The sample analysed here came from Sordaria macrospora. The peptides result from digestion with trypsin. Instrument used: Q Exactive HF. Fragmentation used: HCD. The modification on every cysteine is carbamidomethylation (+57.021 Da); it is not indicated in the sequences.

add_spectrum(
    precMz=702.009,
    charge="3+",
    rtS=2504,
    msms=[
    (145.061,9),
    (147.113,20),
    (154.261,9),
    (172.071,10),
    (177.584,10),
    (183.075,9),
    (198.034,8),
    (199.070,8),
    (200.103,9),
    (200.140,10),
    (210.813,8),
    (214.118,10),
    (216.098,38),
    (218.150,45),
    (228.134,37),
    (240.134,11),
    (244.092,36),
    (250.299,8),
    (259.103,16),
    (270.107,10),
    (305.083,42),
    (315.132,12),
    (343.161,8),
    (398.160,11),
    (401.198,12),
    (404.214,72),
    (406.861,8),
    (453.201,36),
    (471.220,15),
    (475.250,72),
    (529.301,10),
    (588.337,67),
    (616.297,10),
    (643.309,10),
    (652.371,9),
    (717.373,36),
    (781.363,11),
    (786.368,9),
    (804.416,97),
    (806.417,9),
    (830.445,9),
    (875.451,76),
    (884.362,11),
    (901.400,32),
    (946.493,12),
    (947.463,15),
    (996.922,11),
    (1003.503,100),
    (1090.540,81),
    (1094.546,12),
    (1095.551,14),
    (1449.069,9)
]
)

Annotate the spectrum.
y11 (1003.503); y8 (804.416); y12 (1090.540); y9 (875.451); y5 (475.250); y4 (404.214); y6 (588.337); y2 (218.150); int. SGA (216.098); b3 (228.134); b5-H2O (453.201); y7 (717.373); int. NE (244.092); b10 (901.400); y1 (147.113); int. SGN (259.103); b5 (471.220); int. NEA (315.132); y10 (946.493); b10-NH3 (884.362); a3 (200.140); int. VN (214.118); int. GN (172.071); b7 (643.309); int. GAA (200.103); int. SG (145.061); int. VNE (343.161)

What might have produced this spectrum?
#1 GAVNEATSGNLSGAASELAGEAK, probability 0.99